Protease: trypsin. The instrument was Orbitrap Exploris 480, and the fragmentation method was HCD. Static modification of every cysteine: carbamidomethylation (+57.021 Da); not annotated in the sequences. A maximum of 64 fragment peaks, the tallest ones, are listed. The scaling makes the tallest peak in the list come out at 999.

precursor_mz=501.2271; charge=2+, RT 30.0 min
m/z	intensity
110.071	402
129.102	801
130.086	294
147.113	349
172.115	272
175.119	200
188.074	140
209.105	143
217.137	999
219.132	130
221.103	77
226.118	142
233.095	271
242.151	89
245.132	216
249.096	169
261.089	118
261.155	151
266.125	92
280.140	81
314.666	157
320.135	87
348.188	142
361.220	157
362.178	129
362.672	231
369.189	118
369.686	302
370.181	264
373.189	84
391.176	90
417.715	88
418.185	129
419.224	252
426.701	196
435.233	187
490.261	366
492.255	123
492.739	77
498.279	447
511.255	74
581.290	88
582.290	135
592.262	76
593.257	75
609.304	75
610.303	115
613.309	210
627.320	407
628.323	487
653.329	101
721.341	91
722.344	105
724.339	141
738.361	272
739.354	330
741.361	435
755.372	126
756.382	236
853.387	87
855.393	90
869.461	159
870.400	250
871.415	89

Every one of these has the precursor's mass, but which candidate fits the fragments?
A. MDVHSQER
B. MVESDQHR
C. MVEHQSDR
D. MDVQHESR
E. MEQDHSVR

Candidate E, MEQDHSVR.

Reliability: 0.99
Labelled peaks:
175.119  y1
361.220  y3
498.279  y4
613.309  y5
741.361  y6
870.400  y7
261.089  b2
724.339  y6-NH3
362.178  y6-H2O(2+)
362.672  y6-NH3(2+)
853.387  y7-NH3
426.701  y7-H2O(2+)
233.095  a2
110.071  Imm-H
Looks chimeric with: MLQHAASNK/2 at m/z 500.26, with y1 147.113, b2 245.132, y2 261.155, y3 348.188, b3 373.189, y4 419.224, y5 490.261, b5 581.290, y6 627.320, b7 739.354